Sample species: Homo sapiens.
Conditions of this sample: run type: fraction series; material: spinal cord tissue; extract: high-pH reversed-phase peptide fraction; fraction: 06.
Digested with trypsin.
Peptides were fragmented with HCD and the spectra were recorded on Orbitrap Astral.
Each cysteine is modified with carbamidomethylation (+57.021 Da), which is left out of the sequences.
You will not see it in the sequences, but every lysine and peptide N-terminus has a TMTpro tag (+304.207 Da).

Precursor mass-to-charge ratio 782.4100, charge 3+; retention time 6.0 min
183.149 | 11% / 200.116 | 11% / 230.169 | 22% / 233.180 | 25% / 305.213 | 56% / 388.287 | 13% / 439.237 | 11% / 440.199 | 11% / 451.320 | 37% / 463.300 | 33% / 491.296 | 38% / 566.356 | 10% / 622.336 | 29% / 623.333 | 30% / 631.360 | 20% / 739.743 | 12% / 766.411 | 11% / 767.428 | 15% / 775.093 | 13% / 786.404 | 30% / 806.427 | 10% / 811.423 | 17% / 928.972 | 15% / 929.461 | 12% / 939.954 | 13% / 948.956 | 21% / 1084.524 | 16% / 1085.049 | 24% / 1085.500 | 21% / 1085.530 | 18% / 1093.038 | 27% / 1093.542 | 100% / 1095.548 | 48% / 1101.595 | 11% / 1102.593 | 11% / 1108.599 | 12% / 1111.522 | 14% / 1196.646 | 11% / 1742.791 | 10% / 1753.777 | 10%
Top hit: WMYPSDRPLQSNDK [probable]
PTMs: only the fixed ones
Share of listed intensity explained: 33%
Bond coverage: 6 of 13
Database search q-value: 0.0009
Protein: Rabphilin-3A (RPH3A, Q9Y2J0)
Species: Homo sapiens
Measured neutral mass: 2344.208 Da
Order taken from the database: Y3-D6, R7-Q10, S11-N12
Matched peaks:
305.213: tag ion
439.237: y5-H2O++
451.320: y1
463.300: a1
491.296: b1
566.356: y2
622.336: b2
631.360: y8++
767.428: y4
1084.524: b6
1085.530: b6 M+1